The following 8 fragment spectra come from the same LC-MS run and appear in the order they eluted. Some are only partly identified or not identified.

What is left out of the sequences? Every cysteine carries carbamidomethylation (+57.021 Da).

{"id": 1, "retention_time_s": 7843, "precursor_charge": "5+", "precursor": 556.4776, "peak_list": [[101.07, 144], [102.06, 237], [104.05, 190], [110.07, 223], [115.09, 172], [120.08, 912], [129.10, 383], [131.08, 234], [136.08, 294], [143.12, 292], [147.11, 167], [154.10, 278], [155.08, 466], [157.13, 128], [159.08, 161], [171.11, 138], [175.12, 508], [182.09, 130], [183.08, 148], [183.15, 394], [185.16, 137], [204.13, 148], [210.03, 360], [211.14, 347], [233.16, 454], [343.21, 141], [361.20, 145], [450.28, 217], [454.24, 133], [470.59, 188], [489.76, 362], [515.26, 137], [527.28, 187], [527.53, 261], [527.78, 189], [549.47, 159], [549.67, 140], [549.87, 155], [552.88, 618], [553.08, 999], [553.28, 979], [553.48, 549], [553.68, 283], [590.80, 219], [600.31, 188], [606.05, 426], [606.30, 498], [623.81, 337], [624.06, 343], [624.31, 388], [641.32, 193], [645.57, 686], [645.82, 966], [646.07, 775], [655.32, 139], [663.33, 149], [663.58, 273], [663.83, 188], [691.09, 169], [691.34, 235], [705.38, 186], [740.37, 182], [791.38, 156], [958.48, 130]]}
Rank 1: QASAAEDRIRELEEAMAGERDKFR
Estimated probability: 90%
PTMs: none
Interpreted peaks: 101.07 a1, 102.06 imm E, 104.05 imm M, 120.08 imm F, 175.12 y1, 182.09 b2-H2O, 183.08 b2-NH3, 450.28 y3, 454.24 y7 2+, 489.76 y8 2+, 552.88 parent-H2O 5+, 553.08 parent-NH3 5+, 553.28 parent-NH3 5+ M+1, 553.48 parent-NH3 5+ M+2, 553.68 parent-NH3 5+ M+3, 590.80 y10 2+, 655.32 y11 2+, 791.38 b14-NH3 2+

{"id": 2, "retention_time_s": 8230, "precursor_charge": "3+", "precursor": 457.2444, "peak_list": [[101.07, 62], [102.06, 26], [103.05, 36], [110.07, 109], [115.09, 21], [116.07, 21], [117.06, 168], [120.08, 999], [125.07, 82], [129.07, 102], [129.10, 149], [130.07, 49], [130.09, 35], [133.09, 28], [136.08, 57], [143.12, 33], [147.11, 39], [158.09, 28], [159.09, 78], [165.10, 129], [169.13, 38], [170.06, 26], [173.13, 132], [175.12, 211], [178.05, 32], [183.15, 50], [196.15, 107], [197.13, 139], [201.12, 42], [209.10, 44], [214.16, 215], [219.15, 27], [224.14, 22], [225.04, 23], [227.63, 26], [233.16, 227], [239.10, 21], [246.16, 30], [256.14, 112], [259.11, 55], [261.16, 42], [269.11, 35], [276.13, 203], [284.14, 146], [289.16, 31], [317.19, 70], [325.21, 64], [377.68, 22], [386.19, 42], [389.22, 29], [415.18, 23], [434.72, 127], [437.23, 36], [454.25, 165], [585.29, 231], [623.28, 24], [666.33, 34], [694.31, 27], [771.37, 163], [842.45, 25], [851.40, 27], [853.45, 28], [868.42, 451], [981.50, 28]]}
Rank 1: IFQIPWMHAAR
Estimated probability: 99%
PTMs: none
Interpreted peaks: 101.07 imm Q, 110.07 imm H, 120.08 imm F, 158.09 y1-NH3, 159.09 imm W, 175.12 y1, 209.10 int(HA), 227.63 y4 2+, 233.16 a2, 246.16 y2, 256.14 int(PW-CO), 261.16 b2, 269.11 int(MH), 276.13 int(FQ), 284.14 int(PW), 317.19 y3, 377.68 y6-NH3 2+, 386.19 y6 2+, 389.22 b3, 415.18 int(PWM), 434.72 y7 2+, 437.23 y4-NH3, 454.25 y4, 585.29 y5, 623.28 int(PWMHA), 694.31 int(PWMHAA), 771.37 y6, 851.40 y7-NH3, 868.42 y7

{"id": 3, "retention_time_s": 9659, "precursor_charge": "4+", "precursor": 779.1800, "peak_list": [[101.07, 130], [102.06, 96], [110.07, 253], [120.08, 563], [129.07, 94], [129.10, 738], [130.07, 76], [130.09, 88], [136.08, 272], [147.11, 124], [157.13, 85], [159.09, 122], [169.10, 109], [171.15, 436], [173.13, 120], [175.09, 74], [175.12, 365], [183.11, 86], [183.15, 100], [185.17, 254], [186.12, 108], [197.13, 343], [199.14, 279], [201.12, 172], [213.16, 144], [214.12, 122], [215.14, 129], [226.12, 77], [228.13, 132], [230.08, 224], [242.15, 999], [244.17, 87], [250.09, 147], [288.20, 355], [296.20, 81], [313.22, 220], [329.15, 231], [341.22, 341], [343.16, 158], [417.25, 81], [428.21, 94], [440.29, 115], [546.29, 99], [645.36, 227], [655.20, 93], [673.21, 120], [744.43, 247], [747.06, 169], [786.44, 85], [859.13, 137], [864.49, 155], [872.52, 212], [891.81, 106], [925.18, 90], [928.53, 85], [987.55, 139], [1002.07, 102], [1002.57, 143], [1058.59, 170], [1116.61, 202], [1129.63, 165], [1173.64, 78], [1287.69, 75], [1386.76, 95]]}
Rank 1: GALVVVNDLGGDFKGVGKGSLAADKVVEEIR via the M+1 peak
Estimated probability: 85%
PTMs: none
Interpreted peaks: 101.07 a2, 102.06 imm E, 120.08 imm F, 129.07 b2, 171.15 int(VV-CO), 173.13 int(SL-CO), 175.12 y1, 183.11 int(SL-H2O), 185.17 int(LV-CO), 186.12 int(KG), 199.14 int(VV), 201.12 int(SL), 213.16 int(LV), 214.12 int(VN), 228.13 int(LGG), 230.08 int(ND), 242.15 b3, 288.20 y2, 313.22 a4, 329.15 int(VND), 341.22 b4, 343.16 int(NDL), 417.25 y3, 428.21 int(VVND), 440.29 b5, 546.29 y4, 645.36 y5, 744.43 y6, 786.44 y15 2+, 864.49 y17 2+, 872.52 y7, 891.81 y26 3+, 928.53 y18 2+, 987.55 y8, 1002.07 y19 2+, 1002.57 y19 2+ M+1, 1058.59 y9, 1116.61 y22 2+, 1129.63 y10, 1287.69 y25 2+, 1386.76 y13

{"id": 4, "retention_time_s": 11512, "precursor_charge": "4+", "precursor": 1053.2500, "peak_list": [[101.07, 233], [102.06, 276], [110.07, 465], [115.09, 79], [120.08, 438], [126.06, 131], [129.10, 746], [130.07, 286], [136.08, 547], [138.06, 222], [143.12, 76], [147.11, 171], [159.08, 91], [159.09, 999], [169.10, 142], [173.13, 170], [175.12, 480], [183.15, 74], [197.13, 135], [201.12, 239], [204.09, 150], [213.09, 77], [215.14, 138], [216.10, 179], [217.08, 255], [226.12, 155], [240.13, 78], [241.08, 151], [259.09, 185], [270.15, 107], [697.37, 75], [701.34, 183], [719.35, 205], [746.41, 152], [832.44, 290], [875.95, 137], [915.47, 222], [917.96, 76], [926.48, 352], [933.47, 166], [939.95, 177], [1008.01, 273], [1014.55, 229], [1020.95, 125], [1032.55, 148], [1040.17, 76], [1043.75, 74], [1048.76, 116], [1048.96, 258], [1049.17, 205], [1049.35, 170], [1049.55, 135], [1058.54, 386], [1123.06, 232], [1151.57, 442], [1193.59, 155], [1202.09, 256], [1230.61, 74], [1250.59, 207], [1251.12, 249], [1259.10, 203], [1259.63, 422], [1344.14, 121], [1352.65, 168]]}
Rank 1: YFAHSILTVSEEEWN(deam)TGETYTCVVAHEALPNRVTER
Estimated probability: 85%
Could also be: YFAHSILTVSEEEWNTGETYTCVVAHEALPNRVTER via the M+1 peak (confidence 5%)
Either deamidation, or the instrument picked a heavier isotope.
PTMs: deamidation on N15
Interpreted peaks for the first candidate: 102.06 imm E, 110.07 imm H, 120.08 imm F, 136.08 imm Y, 159.08 int(TG), 159.09 imm W, 173.13 int(SI-CO), 175.12 y1, 197.13 int(LT-H2O), 201.12 int(SI), 215.14 int(LT), 217.08 int(SE), 241.08 int(EE-H2O), 259.09 int(EE), 697.37 int(PNRVTE), 701.34 b6-H2O, 719.35 b6, 746.41 y13 2+, 832.44 b7, 875.95 y15 2+, 915.47 b8-H2O, 917.96 y16-NH3 2+, 926.48 y16 2+, 1008.01 y17 2+, 1014.55 b9-H2O, 1032.55 b9, 1048.76 parent-H2O 4+, 1058.54 y18 2+, 1123.06 y19 2+, 1151.57 y20 2+, 1193.59 y21-NH3 2+, 1202.09 y21 2+, 1230.61 b11-H2O, 1250.59 y22-H2O 2+, 1344.14 y23-NH3 2+, 1352.65 y23 2+

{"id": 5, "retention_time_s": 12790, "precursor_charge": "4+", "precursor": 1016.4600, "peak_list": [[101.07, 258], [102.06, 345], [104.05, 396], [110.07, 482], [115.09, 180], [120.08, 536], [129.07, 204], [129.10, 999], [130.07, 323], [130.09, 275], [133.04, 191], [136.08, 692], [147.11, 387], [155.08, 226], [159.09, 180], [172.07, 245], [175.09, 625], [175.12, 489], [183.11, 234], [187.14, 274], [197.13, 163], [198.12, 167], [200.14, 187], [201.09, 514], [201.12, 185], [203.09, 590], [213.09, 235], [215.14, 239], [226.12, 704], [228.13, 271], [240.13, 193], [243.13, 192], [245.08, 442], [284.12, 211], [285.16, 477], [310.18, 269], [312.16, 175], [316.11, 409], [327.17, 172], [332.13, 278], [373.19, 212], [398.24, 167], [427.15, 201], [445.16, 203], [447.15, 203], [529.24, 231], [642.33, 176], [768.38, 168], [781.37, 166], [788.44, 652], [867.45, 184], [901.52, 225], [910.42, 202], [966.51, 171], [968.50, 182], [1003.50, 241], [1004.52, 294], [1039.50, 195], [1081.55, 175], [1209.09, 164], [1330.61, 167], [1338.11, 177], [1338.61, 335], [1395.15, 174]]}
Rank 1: MAEDEAETIGNLIEECGGLEKIEQLQ(deam)NHENEDIYK
Estimated probability: 30%
Could also be: MAEDEAETIGNLIEECGGLEKIEQLQN(deam)HENEDIYK (confidence 30%); MAEDEAETIGNLIEECGGLEKIEQ(deam)LQNHENEDIYK (confidence 15%); MAEDEAETIGNLIEECGGLEKIEQLQNHENEDIYK via the M+1 peak (confidence 10%)
Interpreted peaks for the first candidate: 101.07 imm Q, 102.06 imm E, 104.05 imm M, 110.07 imm H, 129.10 y1-H2O, 130.09 y1-NH3, 133.04 imm C(cam), 136.08 imm Y, 147.11 y1, 175.09 a2, 203.09 b2, 228.13 int(GGL), 285.16 int(IGN), 310.18 y2, 316.11 int(AED), 332.13 b3, 398.24 int(IGNL), 445.16 int(AEDE), 447.15 b4, 781.37 y6, 910.42 y7, 1330.61 b24 2+, 1338.61 y22 2+, 1395.15 y23 2+

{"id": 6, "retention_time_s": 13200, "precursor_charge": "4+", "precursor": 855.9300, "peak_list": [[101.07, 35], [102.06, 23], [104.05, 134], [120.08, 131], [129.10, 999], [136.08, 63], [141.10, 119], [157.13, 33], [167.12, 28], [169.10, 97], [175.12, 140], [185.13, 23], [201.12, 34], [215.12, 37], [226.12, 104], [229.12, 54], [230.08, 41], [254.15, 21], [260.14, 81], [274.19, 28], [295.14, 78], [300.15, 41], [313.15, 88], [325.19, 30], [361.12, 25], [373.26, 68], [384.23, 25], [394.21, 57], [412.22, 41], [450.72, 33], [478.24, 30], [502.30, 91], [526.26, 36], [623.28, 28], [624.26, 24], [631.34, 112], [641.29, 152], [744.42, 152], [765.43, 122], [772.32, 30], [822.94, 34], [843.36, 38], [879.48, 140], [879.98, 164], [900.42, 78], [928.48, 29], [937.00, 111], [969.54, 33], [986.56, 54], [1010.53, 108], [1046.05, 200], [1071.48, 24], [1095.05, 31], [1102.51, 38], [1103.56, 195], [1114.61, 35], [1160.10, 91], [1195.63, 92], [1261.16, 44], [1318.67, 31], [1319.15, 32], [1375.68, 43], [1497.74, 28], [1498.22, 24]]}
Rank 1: MKPAGSVNDMALDAFDLDRMKQEILEEVVR
Estimated probability: 99%
PTMs: none
Interpreted peaks: 101.07 imm Q, 102.06 imm E, 104.05 imm M, 120.08 imm F, 141.10 int(PA-CO), 157.13 int(AL-CO), 169.10 int(PA), 175.12 y1, 185.13 int(AL), 201.12 int(LD-CO), 226.12 int(PAG), 229.12 int(LD), 230.08 int(ND), 260.14 b2, 274.19 y2, 300.15 int(ALD), 313.15 int(PAGS), 361.12 int(NDM), 373.26 y3, 412.22 int(PAGSV), 450.72 b9 2+, 502.30 y4, 526.26 int(PAGSVN), 631.34 y5, 744.42 y6, 765.43 y12 2+, 822.94 y13 2+, 879.48 y14 2+, 879.98 y14 2+ M+1, 900.42 b9, 928.48 y15-NH3 2+, 937.00 y15 2+, 986.56 y8, 1010.53 y16 2+, 1046.05 y17 2+, 1095.05 y18-NH3 2+, 1102.51 b11, 1103.56 y18 2+, 1114.61 y9, 1160.10 y19 2+, 1195.63 y20 2+, 1261.16 y21 2+, 1318.67 y22 2+, 1375.68 y23 2+

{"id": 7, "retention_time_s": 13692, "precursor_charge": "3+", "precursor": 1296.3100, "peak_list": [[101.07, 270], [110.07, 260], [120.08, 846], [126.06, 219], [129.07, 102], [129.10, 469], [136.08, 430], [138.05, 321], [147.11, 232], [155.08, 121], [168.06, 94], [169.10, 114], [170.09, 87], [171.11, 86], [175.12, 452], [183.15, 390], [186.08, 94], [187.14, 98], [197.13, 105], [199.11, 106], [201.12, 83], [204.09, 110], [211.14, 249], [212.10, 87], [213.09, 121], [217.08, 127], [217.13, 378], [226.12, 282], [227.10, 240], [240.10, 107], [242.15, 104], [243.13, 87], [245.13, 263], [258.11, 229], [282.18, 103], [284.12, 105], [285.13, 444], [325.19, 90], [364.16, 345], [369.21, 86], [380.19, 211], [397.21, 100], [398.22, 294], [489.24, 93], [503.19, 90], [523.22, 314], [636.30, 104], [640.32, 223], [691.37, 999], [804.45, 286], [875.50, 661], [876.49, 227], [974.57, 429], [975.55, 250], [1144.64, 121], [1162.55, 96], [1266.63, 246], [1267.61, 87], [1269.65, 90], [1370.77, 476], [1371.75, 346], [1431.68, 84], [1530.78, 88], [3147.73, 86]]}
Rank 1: FHLTPLSYETLEFASGFASEQCPEGIVAISTNTLR via the M+1 peak
Estimated probability: 90%
PTMs: only the fixed ones
Interpreted peaks: 101.07 imm Q, 110.07 imm H, 120.08 imm F, 136.08 imm Y, 175.12 y1, 284.12 int(PEG), 285.13 b2, 397.21 int(PEGI), 398.22 b3, 691.37 y6, 804.45 y7, 875.50 y8, 974.57 y9, 1370.77 y13, 1530.78 y14

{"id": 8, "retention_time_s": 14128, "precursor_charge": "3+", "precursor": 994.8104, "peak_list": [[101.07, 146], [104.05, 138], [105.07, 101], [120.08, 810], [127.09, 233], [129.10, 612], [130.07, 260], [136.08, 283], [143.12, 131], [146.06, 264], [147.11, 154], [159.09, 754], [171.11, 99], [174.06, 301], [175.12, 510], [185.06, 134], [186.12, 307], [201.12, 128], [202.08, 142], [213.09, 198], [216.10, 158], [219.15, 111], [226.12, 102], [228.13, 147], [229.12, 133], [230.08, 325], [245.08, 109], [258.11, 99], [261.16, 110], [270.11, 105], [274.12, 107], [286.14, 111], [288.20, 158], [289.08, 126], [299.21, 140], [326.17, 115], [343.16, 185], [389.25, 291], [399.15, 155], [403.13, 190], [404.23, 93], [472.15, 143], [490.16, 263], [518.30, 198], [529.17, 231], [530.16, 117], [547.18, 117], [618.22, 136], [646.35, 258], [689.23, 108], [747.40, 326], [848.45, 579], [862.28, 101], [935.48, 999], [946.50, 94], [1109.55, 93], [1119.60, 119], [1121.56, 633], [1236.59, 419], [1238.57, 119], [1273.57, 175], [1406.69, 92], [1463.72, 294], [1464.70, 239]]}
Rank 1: (carb)-MNNSGADEIGKLFVGGLDWSTTQETLR
Estimated probability: 99%
PTMs: carbamylation on the N-terminus
Interpreted peaks: 101.07 imm Q, 104.05 imm M, 120.08 imm F, 143.12 int(IG-CO), 159.09 imm W, 171.11 int(IG), 175.12 y1, 186.12 y3-H2O 2+, 201.12 int(LD-CO), 202.08 int(NS), 216.10 int(SGA), 228.13 int(GGL), 229.12 int(LD), 245.08 int(DE), 258.11 int(QE), 261.16 int(LF), 274.12 int(WS), 286.14 int(GLD), 288.20 y2, 299.21 int(IGK), 343.16 int(GGLD), 389.25 y3, 518.30 y4, 530.16 b5-NH3, 646.35 y5, 747.40 y6, 848.45 y7, 935.48 y8, 1121.56 y9, 1236.59 y10, 1273.57 b12, 1406.69 y12, 1463.72 y13

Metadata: The sample material stems from Homo sapiens. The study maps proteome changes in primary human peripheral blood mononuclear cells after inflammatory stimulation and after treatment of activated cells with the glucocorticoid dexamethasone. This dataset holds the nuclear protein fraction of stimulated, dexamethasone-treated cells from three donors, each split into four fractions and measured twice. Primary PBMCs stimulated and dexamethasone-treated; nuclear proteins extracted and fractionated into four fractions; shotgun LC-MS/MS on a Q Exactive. Sample conditions: material: peripheral blood mononuclear cells; treatment: inflammatory stimulation plus dexamethasone; extract: nuclear proteins; method: Q Exactive LC-MS/MS. The sample was digested using trypsin. Ions fragmented via HCD.